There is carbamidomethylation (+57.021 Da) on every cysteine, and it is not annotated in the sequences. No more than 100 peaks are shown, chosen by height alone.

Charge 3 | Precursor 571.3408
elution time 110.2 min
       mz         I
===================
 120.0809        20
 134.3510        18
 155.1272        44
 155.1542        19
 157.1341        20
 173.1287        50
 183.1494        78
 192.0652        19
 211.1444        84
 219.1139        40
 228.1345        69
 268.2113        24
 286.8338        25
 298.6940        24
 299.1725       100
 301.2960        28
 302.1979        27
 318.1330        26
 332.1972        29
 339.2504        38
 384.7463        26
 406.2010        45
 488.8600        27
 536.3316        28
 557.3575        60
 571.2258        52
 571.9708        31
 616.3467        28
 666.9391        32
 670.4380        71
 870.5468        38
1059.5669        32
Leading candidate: VQALTTDISLIFAALK[Label:13C(6)15N(2)] (99%)
Modified residues: a heavy SILAC label on K16
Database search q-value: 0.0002
Order taken from the database: V1-Q2, L4-I8, S9-L10, F12-A13
Peaks accounted for: 155.1272: y1 +K[Label:13C(6)15N(2)], 268.2113: y2 +L, 339.2504: y3 +A, 557.3575: y5 +FA, 670.4380: y6 +I, 870.5468: y8 +SL, 228.1345: b2 +VQ, 299.1725: b3 +A, 332.1972: int(IFA), 120.0809: imm F

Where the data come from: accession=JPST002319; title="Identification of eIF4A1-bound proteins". Organism of origin: Homo sapiens. The study identifies proteins bound to the translation initiation factor eIF4A1 in HEK293 cells. Lysates from unlabelled naive cells and heavy-labelled cells expressing SBP-tagged eIF4A1 were subjected to streptavidin pulldown and pooled for a single SILAC LC-MS/MS analysis. Conditions of this sample: strain: HEK293; material: cells; extract: streptavidin pulldown; silac mix: light naive cells vs heavy SBP-tagged eIF4A1-expressing cells. The peptides result from digestion with trypsin. Measurements were performed with Q Exactive as the instrument.